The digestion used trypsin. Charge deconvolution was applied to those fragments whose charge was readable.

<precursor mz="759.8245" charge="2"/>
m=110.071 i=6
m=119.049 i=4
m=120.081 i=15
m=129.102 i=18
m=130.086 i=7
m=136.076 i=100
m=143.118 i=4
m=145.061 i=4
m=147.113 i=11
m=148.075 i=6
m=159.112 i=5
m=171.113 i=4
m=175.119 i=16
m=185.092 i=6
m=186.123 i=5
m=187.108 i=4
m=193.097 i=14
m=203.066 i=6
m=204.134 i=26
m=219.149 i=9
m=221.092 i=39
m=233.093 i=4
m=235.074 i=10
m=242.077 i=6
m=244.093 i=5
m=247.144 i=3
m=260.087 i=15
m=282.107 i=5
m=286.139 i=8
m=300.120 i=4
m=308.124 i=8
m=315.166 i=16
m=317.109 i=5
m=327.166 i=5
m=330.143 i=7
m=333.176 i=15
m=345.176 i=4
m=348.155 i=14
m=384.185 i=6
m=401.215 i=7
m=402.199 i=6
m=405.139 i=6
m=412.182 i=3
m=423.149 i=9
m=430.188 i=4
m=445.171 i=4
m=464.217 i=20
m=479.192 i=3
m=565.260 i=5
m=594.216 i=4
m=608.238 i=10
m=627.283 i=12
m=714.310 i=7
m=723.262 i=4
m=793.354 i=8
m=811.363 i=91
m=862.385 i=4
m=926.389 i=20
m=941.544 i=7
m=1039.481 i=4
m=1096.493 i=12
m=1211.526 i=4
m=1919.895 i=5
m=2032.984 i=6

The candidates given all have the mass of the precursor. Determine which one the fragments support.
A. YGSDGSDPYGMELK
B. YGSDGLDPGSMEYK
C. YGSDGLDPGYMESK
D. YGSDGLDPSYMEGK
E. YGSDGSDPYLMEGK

Result: D, YGSDGLDPSYMEGK.

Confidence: 99%
Ions assigned:
y1 +K	147.11
y2 +G	204.13
y3 +E	333.18
y4 +M	464.22
y5 +Y	627.28
y6 +S	714.31
y7 +P	811.36
y8 +D	926.39
y9 +L	1039.48
y10 +G	1096.49
y11 +D	1211.53
b2 +YG	221.09
b3 +S	308.12
b4 +D	423.15
y1-H2O	129.10
y1-NH3	130.09
y2-H2O	186.12
y2-NH3	187.11
y3-H2O	315.17
y7-H2O	793.35
b4-H2O	405.14
a2	193.10
int(GL-CO)	143.12
int(GS)	145.06
int(GL)	171.11
int(PS)	185.09
int(SD)	203.07
int(GSD-H2O)	242.08
int(GSD)	260.09
int(DPS-H2O)	282.11
int(DGL)	286.14
int(DPS)	300.12
int(GSDG)	317.11
int(PSY-H2O)	330.14
int(PSY)	348.16
int(PSYM)	479.19
int(PSYME)	608.24
Imm-Y	136.08